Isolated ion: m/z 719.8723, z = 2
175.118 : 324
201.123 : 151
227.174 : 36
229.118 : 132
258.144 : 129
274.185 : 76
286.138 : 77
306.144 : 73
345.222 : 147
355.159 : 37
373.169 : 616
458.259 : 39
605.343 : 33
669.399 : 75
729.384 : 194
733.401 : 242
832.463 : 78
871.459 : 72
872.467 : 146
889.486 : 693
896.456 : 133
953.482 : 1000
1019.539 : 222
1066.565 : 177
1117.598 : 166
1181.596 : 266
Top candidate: SGIDLGYQM(ox)LAVR
Chance of being right: 99%
Also possible: n/a
Intensity explained: 85%
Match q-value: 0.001
Residues whose order the peaks leave open: S1-I3, M9-L10
Peak assignments:
- 175.118: y1+
- 201.123: internal ID-CO
- 229.118: internal ID
- 258.144: b3+
- 274.185: y2+
- 286.138: internal GID
- 345.222: y3+
- 355.159: b4-H2O+
- 373.169: b4+
- 605.343: y5+
- 669.399: y6-CH4SO+
- 733.401: y6+
- 832.463: y7-CH4SO+
- 889.486: y8-CH4SO+
- 896.456: y7+
- 953.482: y8+
- 1066.565: y9+
- 1117.598: y10-CH4SO+
- 1181.596: y10+

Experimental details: Cleavage enzyme: trypsin. The spectra were recorded on Q Exactive HF.